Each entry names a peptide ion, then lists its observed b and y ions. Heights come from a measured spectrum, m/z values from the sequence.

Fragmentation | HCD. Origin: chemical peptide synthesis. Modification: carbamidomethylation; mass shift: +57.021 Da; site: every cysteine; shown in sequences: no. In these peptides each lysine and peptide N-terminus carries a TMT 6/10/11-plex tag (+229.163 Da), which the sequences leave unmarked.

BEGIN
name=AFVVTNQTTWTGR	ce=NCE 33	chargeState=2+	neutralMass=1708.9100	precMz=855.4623
mass/charge|intensity|annotation
175.1190|220|y1
232.1404|100|y2
301.2073|999|b1
333.1881|120|y3
448.2757|989|b2
519.2674|140|y4
547.3442|989|b3
620.3151|120|y5
646.4125|659|b4
721.3628|120|y6
747.4603|220|b5
849.4213|110|y7
861.5032|140|b6
963.4643|190|y8
989.5618|160|b7
1064.5120|480|y9
1090.6094|110|b8
1163.5803|609|y10
1191.6571|100|b9
1262.6488|360|y11
1409.7172|410|y12
1535.8055|40|b12
END

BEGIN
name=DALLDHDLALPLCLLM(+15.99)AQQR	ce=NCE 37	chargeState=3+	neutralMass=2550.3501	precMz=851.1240
mass/charge|intensity|annotation
175.1190|20|y1
345.1971|20|b1
416.2343|20|b2
447.7478|90|b6++
502.2732|30|y4
505.2612|999|b7++
529.3184|50|b3
561.8033|270|b8++
597.3218|200|b9++
642.4024|40|b4
649.3086|10|y5
653.8638|10|b10++
757.4293|120|b5
762.3927|10|y6
1009.5152|20|b7
1035.5074|10|y8
1193.6364|10|b9
1245.6442|40|y10
END

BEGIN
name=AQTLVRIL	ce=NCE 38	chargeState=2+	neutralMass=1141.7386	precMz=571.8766
mass/charge|intensity|annotation
132.1019|54|y1
245.1860|109|y2
301.2073|218|b1
401.2871|73|y3
429.2659|164|b2
449.7872|999|b6++
500.3555|54|y4
506.3293|145|b7++
530.3136|418|b3
613.4396|73|y5
643.3976|690|b4
714.4872|127|y6
742.4661|272|b5
842.5458|218|y7
END

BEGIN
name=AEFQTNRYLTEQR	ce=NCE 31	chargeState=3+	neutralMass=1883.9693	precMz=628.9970
mass/charge|intensity|annotation
175.1190|250|y1
303.1775|624|y2
538.7880|125|b7++
705.3769|125|b4
727.3855|125|b10++
728.3706|125|y11++
791.9068|999|b11++
809.4152|125|y6
855.9361|250|b12++
END

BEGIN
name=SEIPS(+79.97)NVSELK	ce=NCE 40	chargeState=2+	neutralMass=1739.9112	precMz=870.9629
mass/charge|intensity|annotation
317.2022|150|b1
376.2757|380|y1
446.2448|999|b2
489.3598|210|y2
559.3289|330|b3
618.4024|70|y3
656.3817|10|b4
705.4344|140|y4
804.5028|30|y5
918.5458|20|y6
END

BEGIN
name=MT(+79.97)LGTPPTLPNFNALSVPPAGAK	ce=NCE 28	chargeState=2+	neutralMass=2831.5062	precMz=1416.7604
mass/charge|intensity|annotation
361.2107|10|b1
376.2757|50|y1
447.3128|20|y2
504.3343|40|y3
542.2247|50|b2
655.3088|40|b3
672.4242|20|y5
712.3302|40|b4
769.4769|999|y6
806.4564|10|y14++
813.3779|170|b5
868.5453|60|y7
955.5774|80|y8
1010.5751|150|y18++
1068.6615|40|y9
1139.6986|20|y10
1221.6152|50|b9
1253.7415|20|y11
1611.9056|110|y14
END

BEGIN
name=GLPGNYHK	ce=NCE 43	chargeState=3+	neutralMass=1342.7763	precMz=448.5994
mass/charge|intensity|annotation
257.1710|270|y2++
287.1917|500|b1
376.2757|999|y1
400.2757|979|b2
424.2348|20|y5++
472.7612|40|y6++
497.3285|30|b3
513.3347|320|y2
554.3500|310|b4
668.3929|290|b5
676.3979|30|y3
831.4562|20|b6
END